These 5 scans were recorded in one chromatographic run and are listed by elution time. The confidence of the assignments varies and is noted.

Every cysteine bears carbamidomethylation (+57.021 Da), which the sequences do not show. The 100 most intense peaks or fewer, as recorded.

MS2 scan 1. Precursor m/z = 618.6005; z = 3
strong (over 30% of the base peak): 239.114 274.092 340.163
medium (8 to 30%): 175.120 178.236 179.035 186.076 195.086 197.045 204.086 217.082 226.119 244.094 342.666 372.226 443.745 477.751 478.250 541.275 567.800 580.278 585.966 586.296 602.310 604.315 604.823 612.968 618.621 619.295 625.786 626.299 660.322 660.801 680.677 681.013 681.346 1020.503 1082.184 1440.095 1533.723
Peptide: THTPS[Phospho]PTS[Phospho]PKSNSPQK, tentative, 55% or THTPS[Phospho]PTSPKSNS[Phospho]PQK, speculative, 20% or other, speculative, 25%
Same sequence; the site is what is uncertain.
Precursor neutral mass: 1852.780 Da
Peak assignments under the best match: 239.114 = b_2, 340.163 = b_3, 372.226 = y_3, 477.751 = y_9-H3PO4^2+, 478.250 = y_9-H3PO4^2+ isotope, 625.786 = y_11^2+, 660.322 = y_6

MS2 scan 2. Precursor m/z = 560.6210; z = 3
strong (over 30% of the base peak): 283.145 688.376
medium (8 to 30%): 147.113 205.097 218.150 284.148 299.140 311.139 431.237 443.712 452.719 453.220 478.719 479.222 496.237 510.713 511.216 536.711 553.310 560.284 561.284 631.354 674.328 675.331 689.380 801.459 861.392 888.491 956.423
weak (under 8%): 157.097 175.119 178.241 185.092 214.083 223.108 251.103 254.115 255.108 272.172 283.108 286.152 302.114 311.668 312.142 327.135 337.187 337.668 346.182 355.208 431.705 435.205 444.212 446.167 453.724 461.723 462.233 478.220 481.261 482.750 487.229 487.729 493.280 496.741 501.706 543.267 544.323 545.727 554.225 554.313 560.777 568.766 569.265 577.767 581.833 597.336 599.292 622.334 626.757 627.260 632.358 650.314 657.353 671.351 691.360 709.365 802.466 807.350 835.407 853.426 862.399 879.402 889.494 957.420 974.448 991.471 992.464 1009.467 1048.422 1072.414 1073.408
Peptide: KKS[Phospho]PSSPSLGSLQQR, fair, 65% or KKSPSS[Phospho]PSLGSLQQR, speculative, 25% or KKSPS[Phospho]SPSLGSLQQR, speculative, 10%
Same sequence; the site is what is uncertain.
Organism: Mus musculus; Precursor neutral mass: 1678.841 Da
Peak assignments under the best match: 175.119 = y_1, 286.152 = y_2-NH3, 431.237 = y_3, 493.280 = y_9^2+, 544.323 = y_4, 568.766 = b_11^2+, 569.265 = b_11^2+ isotope, 597.336 = b_6-H3PO4, 631.354 = y_5, 632.358 = y_5 isotope, 671.351 = y_6-NH3, 688.376 = y_6, 689.380 = y_6 isotope, 801.459 = y_7, 802.466 = y_7 isotope, 861.392 = b_8-H2O, 862.399 = b_8-H2O isotope, 879.402 = b_8, 888.491 = y_8, 889.494 = y_8 isotope

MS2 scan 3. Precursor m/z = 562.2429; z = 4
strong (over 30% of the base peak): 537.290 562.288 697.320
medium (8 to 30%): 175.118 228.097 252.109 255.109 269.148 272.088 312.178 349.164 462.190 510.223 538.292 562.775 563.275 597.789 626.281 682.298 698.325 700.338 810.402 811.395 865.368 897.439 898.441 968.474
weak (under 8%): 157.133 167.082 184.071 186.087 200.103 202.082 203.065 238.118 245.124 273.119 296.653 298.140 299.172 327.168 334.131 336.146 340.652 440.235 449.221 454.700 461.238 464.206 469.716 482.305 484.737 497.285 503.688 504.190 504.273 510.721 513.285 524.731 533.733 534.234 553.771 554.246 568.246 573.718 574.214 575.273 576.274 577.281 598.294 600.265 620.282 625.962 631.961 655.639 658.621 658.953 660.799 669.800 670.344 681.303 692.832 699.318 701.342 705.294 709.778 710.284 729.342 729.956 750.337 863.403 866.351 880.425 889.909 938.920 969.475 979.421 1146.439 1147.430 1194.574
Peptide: AGGSPASYHGS[Phospho]PEASLCPQHR, good, 95%
PTMs: phosphorylation on S11; Molecular formula: C90H137N30O34PS; Mass error: +2.4 ppm; Organism: Mus musculus; Precursor neutral mass: 2244.942 Da
Peak assignments: 175.118 = y_1, 184.071 = int GGS-H2O, 186.087 = b_3, 202.082 = int GGS, 245.124 = a_4, 255.109 = b_4-H2O, 269.148 = y_4^2+, 273.119 = b_4, 298.140 = int PEA, 312.178 = y_2, 340.652 = y_5-NH3^2+, 349.164 = y_5^2+, 440.235 = y_3, 449.221 = y_7^2+, 484.737 = y_8^2+, 510.223 = b_7-H2O, 537.290 = y_4, 538.292 = y_4 isotope, 597.789 = y_10^2+, 598.294 = y_10^2+ isotope, 626.281 = b_14-H3PO4^2+, 658.621 = y_17^3+, 658.953 = y_17^3+ isotope, 697.320 = y_5, 698.325 = y_5 isotope, 709.778 = b_15-H2O^2+, 710.284 = b_15-H2O^2+ isotope, 729.342 = y_13-H3PO4^2+, 810.402 = y_6, 889.909 = y_16-H3PO4^2+, 897.439 = y_7, 898.441 = y_7 isotope, 968.474 = y_8, 969.475 = y_8 isotope, 1194.574 = y_10

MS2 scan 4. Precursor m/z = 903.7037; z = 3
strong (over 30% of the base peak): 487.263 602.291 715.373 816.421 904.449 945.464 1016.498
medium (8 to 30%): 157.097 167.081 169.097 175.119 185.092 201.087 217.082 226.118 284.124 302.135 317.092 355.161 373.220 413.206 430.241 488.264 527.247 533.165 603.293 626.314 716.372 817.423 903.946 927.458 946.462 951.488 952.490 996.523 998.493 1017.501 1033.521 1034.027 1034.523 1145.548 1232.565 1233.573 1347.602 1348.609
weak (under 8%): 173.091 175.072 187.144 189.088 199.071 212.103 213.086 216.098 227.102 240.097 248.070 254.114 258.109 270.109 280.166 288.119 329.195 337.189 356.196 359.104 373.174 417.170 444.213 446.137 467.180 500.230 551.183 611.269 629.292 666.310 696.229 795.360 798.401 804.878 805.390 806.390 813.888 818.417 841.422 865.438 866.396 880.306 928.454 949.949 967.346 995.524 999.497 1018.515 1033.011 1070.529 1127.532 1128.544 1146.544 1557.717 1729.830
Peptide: SSCSEYS[Phospho]PSPSLDSEAETLDGGPTR, tentative, 55% or SSCSEYSPSPS[Phospho]LDSEAETLDGGPTR, speculative, 25% or SSCSEYSPS[Phospho]PSLDSEAETLDGGPTR, speculative, 10% or SSCS[Phospho]EYSPSPSLDSEAETLDGGPTR, speculative, 5%
Same sequence; the site is what is uncertain.
Organism: Mus musculus; Precursor neutral mass: 2708.089 Da
Peak assignments under the best match: 157.097 = int PS-CO, 167.081 = int PS-H2O, 173.091 = int EA-CO, 175.072 = b_2, 175.119 = y_1, 185.092 = int PS, 189.088 = int SE-CO, 199.071 = int SE-H2O, 201.087 = int EA, 212.103 = int GGP, 217.082 = int SE, 248.070 = int SC, 270.109 = int SEA-H2O, 284.124 = int AET-H2O, 288.119 = int SEA, 302.135 = int AET, 317.092 = b_3-H2O, 356.196 = y_3-NH3, 373.220 = y_3, 413.206 = int PSLD, 430.241 = y_4, 487.263 = y_5, 488.264 = y_5 isotope, 533.165 = b_5-H2O, 551.183 = b_5, 602.291 = y_6, 603.293 = y_6 isotope, 696.229 = b_6-H2O, 715.373 = y_7, 716.372 = y_7 isotope, 813.888 = y_16-H2O^2+, 816.421 = y_8, 817.423 = y_8 isotope, 866.396 = y_17^2+, 880.306 = b_8-H3PO4, 927.458 = y_9-H2O, 928.454 = y_9-H2O isotope, 945.464 = y_9, 946.462 = y_9 isotope, 967.346 = b_9-H3PO4, 998.493 = y_10-H2O, 999.497 = y_10-H2O isotope, 1016.498 = y_10, 1017.501 = y_10 isotope, 1127.532 = y_11-H2O, 1128.544 = y_11-H2O isotope, 1145.548 = y_11, 1146.544 = y_11 isotope, 1232.565 = y_12, 1233.573 = y_12 isotope, 1347.602 = y_13, 1348.609 = y_13 isotope

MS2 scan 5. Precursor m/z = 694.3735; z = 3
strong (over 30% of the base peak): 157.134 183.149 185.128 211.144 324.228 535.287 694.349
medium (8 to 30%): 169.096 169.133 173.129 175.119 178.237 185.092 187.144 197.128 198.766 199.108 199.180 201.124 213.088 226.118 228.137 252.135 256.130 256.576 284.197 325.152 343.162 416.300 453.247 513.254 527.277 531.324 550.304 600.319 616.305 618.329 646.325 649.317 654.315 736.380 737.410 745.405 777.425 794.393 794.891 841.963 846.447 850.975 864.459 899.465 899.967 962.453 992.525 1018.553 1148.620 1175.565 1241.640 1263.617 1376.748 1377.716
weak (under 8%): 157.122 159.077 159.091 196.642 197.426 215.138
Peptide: AIVPILLDANVST[Phospho]YDKIR, good, 90% or AIVPILLDANVS[Phospho]TYDKIR, speculative, 10%
Same sequence; the site is what is uncertain.
PTMs: phosphorylation on T13; Molecular formula: C91H154N23O30P; Mass error: +0.8 ppm; Organism: Mus musculus; Precursor neutral mass: 2080.099 Da
Peak assignments under the best match: 157.134 = a_2, 175.119 = y_1, 185.128 = b_2, 284.197 = b_3, 324.228 = int PIL, 416.300 = y_3, 531.324 = y_4, 745.405 = y_13-H3PO4^2+, 777.425 = y_6-H3PO4, 794.393 = y_13^2+, 794.891 = y_13^2+ isotope, 864.459 = y_7-H3PO4, 899.465 = y_15^2+, 899.967 = y_15^2+ isotope, 1148.620 = y_10-H3PO4, 1175.565 = y_9, 1263.617 = y_11-H3PO4

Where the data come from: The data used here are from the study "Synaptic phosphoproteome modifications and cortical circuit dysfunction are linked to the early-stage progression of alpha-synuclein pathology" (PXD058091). Sample: Mus musculus. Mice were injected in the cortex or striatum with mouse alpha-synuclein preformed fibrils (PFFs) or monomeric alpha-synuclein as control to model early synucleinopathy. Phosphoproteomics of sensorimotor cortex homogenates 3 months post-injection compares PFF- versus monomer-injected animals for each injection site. The sample: strain: C57; material: sensorimotor cortex homogenate; treatment: alpha-synuclein preformed fibrils; time: 3 months post-injection; extract: phosphopeptide enrichment (PolyMAC). Proteins were digested with trypsin. Acquisition details: instrument Orbitrap Fusion Lumos, fragmentation HCD.